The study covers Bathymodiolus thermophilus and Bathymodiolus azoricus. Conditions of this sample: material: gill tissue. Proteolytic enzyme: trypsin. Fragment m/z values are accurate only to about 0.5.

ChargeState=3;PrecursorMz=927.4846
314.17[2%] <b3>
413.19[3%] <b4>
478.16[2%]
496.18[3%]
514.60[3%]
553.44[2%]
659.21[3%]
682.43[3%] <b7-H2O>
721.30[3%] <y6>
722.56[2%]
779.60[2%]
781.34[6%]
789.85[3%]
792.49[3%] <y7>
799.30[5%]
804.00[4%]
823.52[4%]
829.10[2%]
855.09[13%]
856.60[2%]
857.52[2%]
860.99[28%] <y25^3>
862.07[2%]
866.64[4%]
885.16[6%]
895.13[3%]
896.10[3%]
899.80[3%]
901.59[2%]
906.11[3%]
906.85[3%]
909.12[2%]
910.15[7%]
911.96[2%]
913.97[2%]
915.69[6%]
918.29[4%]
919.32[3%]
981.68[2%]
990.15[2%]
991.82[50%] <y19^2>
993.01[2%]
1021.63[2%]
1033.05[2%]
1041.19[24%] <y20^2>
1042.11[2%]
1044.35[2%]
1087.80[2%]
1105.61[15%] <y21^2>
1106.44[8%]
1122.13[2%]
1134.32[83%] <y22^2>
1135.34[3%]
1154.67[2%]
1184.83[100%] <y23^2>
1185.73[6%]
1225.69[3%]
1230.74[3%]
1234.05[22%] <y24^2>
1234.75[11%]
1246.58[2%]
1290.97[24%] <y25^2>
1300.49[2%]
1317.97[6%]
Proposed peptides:
1. TVLVTGEVPTAAALDHLTAQAPSQDFK - 0.99
PTMs: none
Molecular formula: C123H198N32O41
Theoretical neutral mass: 2779.4392 Da
Precursor mass error: -2.6 ppm
Backbone bonds with an ion: 9 of 26